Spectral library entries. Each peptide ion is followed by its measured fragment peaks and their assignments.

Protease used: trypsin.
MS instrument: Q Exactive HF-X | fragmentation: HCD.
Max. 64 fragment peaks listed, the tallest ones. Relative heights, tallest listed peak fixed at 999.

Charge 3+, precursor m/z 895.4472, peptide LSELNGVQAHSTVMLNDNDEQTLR
#1 Mz 102.0569 h 163 label Imm-E
#2 Mz 104.0547 h 104 label Imm-M
#3 Mz 155.1204 h 85
#4 Mz 173.1311 h 332 label a2
#5 Mz 175.1218 h 218 label y1
#6 Mz 183.1156 h 325 label b2-18
#7 Mz 199.0744 h 97 label internal SE-18
#8 Mz 201.1263 h 378 label b2
#9 Mz 215.1414 h 85 label internal TL
#10 Mz 217.0855 h 137 label internal SE
#11 Mz 217.1405 h 84
#12 Mz 228.1375 h 88 label internal LN
#13 Mz 240.1383 h 88
#14 Mz 285.1594 h 84 label internal LNG
#15 Mz 288.2063 h 102 label y2
#16 Mz 312.1600 h 663 label b3-18
#17 Mz 330.1707 h 555 label b3
#18 Mz 386.2204 h 115
#19 Mz 389.2562 h 186 label y3
#20 Mz 415.2605 h 96 label a4
#21 Mz 443.2567 h 145 label b4
#22 Mz 517.3177 h 176 label y4
#23 Mz 557.3018 h 82 label b5
#24 Mz 597.3015 h 78 label b6-17
#25 Mz 607.3031 h 81
#26 Mz 610.3148 h 112 label b12-18^2
#27 Mz 646.3615 h 306 label y5
#28 Mz 651.3465 h 82
#29 Mz 654.8571 h 85
#30 Mz 659.8466 h 77 label b13-18^2
#31 Mz 696.3747 h 75
#32 Mz 761.3901 h 183 label y6
#33 Mz 826.4544 h 99
#34 Mz 875.4323 h 400 label y7
#35 Mz 877.4189 h 93
#36 Mz 885.9637 h 113
#37 Mz 886.9295 h 134 label y15^2
#38 Mz 977.4691 h 73 label y17-18^2
#39 Mz 977.9692 h 164 label y17-17^2
#40 Mz 986.4727 h 122 label y17^2
#41 Mz 990.4617 h 450 label y8
#42 Mz 1036.0142 h 74 label y18^2
#43 Mz 1056.0168 h 94 label y19-17^2
#44 Mz 1064.5214 h 346 label y19^2
#45 Mz 1087.4803 h 152 label y9-17
#46 Mz 1104.5084 h 999 label y9
#47 Mz 1113.0353 h 227 label y20-17^2
#48 Mz 1115.4811 h 85
#49 Mz 1121.5497 h 556 label y20^2
#50 Mz 1145.5898 h 107
#51 Mz 1169.5861 h 119 label y21-17^2
#52 Mz 1170.0723 h 98
#53 Mz 1178.0962 h 273 label y21^2
#54 Mz 1217.5905 h 434 label y10
#55 Mz 1233.6156 h 85 label y22-18^2
#56 Mz 1242.6147 h 188 label y22^2
#57 Mz 1276.6421 h 120
#58 Mz 1277.6221 h 136 label y23-17^2
#59 Mz 1286.1332 h 192 label y23^2
#60 Mz 1336.7032 h 95 label b13
#61 Mz 1348.6353 h 379 label y11
#62 Mz 1447.7145 h 107 label y12
#63 Mz 1467.7424 h 96 label b14
#64 Mz 1635.7986 h 115 label y14
Conf.: firm

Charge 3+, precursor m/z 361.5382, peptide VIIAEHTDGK
#1 Mz 101.1089 h 19 label Imm-K
#2 Mz 110.0731 h 74 label Imm-H
#3 Mz 129.1043 h 999 label y1-18
#4 Mz 130.0884 h 49 label y1-17
#5 Mz 136.0781 h 22
#6 Mz 139.0885 h 23
#7 Mz 141.1039 h 25
#8 Mz 147.1151 h 55 label y1
#9 Mz 157.1358 h 120 label internal IA-28
#10 Mz 169.0996 h 16
#11 Mz 173.0950 h 18 label internal AE-28
#12 Mz 175.1212 h 32
#13 Mz 183.1518 h 49
#14 Mz 185.1316 h 88 label internal IA
#15 Mz 185.1677 h 493 label a2
#16 Mz 185.1867 h 19
#17 Mz 186.1273 h 32 label y2-18
#18 Mz 187.1106 h 20 label y2-17
#19 Mz 187.6446 h 27
#20 Mz 199.1834 h 155 label internal II-28
#21 Mz 201.0912 h 22 label internal AE
#22 Mz 204.1374 h 230 label y2
#23 Mz 206.9646 h 23
#24 Mz 213.1630 h 95 label b2
#25 Mz 217.1380 h 30
#26 Mz 227.1790 h 30 label internal II
#27 Mz 228.1740 h 354
#28 Mz 239.1187 h 21 label internal HT
#29 Mz 262.1439 h 227
#30 Mz 267.1122 h 30 label internal EH
#31 Mz 279.1418 h 35 label y5^2
#32 Mz 300.9156 h 27
#33 Mz 300.9571 h 25
#34 Mz 319.1662 h 31 label y3
#35 Mz 334.6583 h 37 label y6-18^2
#36 Mz 338.1516 h 35 label internal AEH
#37 Mz 338.5419 h 24
#38 Mz 343.6629 h 31 label y6^2
#39 Mz 354.1471 h 46 label internal HTD
#40 Mz 368.1598 h 17 label internal EHT
#41 Mz 370.1769 h 23 label y7-18^2
#42 Mz 379.1821 h 134 label y7^2
#43 Mz 402.2053 h 19 label y4-18
#44 Mz 418.7317 h 20
#45 Mz 418.7906 h 22
#46 Mz 420.2131 h 95 label y4
#47 Mz 426.7166 h 30 label y8-18^2
#48 Mz 435.7254 h 117 label y8^2
#49 Mz 439.2014 h 19 label internal AEHT
#50 Mz 451.2347 h 19 label internal IAEH
#51 Mz 465.1769 h 17
#52 Mz 489.3094 h 27
#53 Mz 539.2639 h 43 label y5-18
#54 Mz 554.2267 h 64
#55 Mz 557.2748 h 130 label y5
#56 Mz 588.3812 h 20
#57 Mz 611.2496 h 22
#58 Mz 667.3152 h 50
#59 Mz 686.3196 h 103 label y6
#60 Mz 721.3365 h 21
#61 Mz 739.3403 h 53 label y7-18
#62 Mz 740.3527 h 20
#63 Mz 757.3583 h 287 label y7
#64 Mz 870.4431 h 33 label y8
Conf.: firm